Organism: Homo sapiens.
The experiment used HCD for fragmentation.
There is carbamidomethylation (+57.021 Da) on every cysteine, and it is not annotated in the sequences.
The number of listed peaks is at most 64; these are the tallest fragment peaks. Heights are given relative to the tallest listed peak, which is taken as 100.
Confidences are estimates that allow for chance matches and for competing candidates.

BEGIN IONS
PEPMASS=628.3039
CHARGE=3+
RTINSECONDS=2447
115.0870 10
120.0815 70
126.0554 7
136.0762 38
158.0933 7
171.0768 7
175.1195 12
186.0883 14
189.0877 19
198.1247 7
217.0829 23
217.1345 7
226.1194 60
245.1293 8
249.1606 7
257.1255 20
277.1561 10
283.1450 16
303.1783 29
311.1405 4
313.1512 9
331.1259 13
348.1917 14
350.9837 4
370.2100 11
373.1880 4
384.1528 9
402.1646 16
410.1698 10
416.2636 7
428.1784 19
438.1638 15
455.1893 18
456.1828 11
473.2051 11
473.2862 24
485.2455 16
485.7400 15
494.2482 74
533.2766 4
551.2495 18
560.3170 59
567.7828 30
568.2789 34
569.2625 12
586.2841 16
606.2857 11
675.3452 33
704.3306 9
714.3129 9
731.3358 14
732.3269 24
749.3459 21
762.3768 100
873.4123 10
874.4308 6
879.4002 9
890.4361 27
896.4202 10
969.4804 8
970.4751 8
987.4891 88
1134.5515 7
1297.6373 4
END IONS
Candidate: SENAALYFPQSDSGLGAR
Chance of being right: 99%
Elemental formula: C81H123N23O29 | Matched intensity: 90% | Taxon: Homo sapiens | Observed mass: 1881.890 Da | Order not shown by the fragments: S1-E2, G16-A17
Peaks accounted for: [(120.0815, "imm F"), (136.0762, "imm Y"), (158.0933, "y1-NH3+"), (175.1195, "y1+"), (186.0883, "internal NA"), (189.0877, "a2+"), (198.1247, "internal PQ-CO"), (217.0829, "b2+"), (217.1345, "internal FP-CO"), (226.1194, "internal PQ"), (245.1293, "internal FP"), (249.1606, "internal LY-CO"), (257.1255, "internal NAA"), (277.1561, "internal LY"), (283.1450, "internal YF-CO"), (303.1783, "y3+"), (311.1405, "internal YF"), (313.1512, "internal PQS"), (331.1259, "b3+"), (348.1917, "internal ALY"), (370.2100, "internal NAAL"), (373.1880, "internal FPQ"), (384.1528, "b4-H2O+"), (402.1646, "b4+"), (416.2636, "y4+"), (428.1784, "internal PQSD"), (455.1893, "b5-H2O+"), (473.2051, "b5+"), (473.2862, "y5+"), (485.2455, "y10-H2O++"), (485.7400, "y10-NH3++"), (494.2482, "y10++"), (560.3170, "y6+"), (567.7828, "y11++"), (568.2789, "b6-H2O+"), (569.2625, "b6-NH3+"), (586.2841, "b6+"), (675.3452, "y7+"), (731.3358, "b7-H2O+"), (732.3269, "b7-NH3+"), (749.3459, "b7+"), (762.3768, "y8+"), (873.4123, "y9-NH3+"), (879.4002, "b8-NH3+"), (890.4361, "y9+"), (896.4202, "b8+"), (969.4804, "y10-H2O+"), (970.4751, "y10-H2O+ 13C"), (987.4891, "y10+"), (1134.5515, "y11+")]